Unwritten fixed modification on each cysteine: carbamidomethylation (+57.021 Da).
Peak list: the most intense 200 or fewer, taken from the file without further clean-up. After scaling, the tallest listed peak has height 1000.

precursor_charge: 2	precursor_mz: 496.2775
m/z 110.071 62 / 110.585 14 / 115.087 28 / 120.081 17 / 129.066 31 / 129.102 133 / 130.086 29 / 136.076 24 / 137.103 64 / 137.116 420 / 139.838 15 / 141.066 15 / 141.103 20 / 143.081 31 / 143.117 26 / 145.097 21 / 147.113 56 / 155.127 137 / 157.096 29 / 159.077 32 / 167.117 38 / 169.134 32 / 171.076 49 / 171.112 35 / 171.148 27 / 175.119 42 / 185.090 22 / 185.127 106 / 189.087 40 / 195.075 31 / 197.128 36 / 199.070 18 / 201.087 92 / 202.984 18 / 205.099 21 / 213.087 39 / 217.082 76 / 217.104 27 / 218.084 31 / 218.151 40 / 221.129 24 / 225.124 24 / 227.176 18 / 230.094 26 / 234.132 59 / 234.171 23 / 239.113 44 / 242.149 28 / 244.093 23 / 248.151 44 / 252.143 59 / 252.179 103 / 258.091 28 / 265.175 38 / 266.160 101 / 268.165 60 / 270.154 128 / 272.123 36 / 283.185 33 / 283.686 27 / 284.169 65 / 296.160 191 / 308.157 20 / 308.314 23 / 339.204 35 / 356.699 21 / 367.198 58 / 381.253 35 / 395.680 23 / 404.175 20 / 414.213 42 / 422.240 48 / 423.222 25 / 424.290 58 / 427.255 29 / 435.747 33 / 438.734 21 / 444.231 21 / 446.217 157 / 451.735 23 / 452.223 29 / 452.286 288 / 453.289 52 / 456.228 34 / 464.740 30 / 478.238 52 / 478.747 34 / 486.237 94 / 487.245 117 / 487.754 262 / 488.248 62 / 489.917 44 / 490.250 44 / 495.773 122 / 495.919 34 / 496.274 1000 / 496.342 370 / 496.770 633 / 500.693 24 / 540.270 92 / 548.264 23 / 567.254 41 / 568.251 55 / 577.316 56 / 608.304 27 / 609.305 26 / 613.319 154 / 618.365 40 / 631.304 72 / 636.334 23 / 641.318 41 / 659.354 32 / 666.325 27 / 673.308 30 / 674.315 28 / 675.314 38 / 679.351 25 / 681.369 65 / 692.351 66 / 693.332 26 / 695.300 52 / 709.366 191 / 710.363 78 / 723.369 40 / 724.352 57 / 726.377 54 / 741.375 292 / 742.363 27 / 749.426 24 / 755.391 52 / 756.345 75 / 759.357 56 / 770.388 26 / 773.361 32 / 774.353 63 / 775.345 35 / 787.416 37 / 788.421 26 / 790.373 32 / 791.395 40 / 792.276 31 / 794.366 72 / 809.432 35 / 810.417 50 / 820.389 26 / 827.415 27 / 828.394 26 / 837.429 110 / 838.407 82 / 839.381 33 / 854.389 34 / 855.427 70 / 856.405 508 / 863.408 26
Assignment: R(+10.01)TIAPCQK(+8.01)
ID confidence: 99%
Elemental formula: C28[13C]12H72N8[15N]6O12S
Calculated mass: 990.5400 Da
Precursor error: +0.5 ppm
Bonds covered: 5 of 7
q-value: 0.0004
Protein: Stress-70 protein, mitochondrial (HSPA9, P38646)
Neutral mass: 990.540 Da
Order not shown by the fragments: R1-T2, P5-C6
Peak assignments: y1 155.127, y2 283.185, y4 540.270, b2 268.165, b3 381.253, b4 452.286, b6 709.366, b7 837.429, y1-18 137.116, y2-18 265.175, y2-17 266.160, a4 424.290, a7 809.432, precursor^2 496.274, b4 M+1 453.289, b6 M+1 710.363

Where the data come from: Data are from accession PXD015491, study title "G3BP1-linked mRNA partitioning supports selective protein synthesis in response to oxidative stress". Organism: Homo sapiens. enzyme=trypsin. Acquisition: HCD on Orbitrap Fusion Lumos.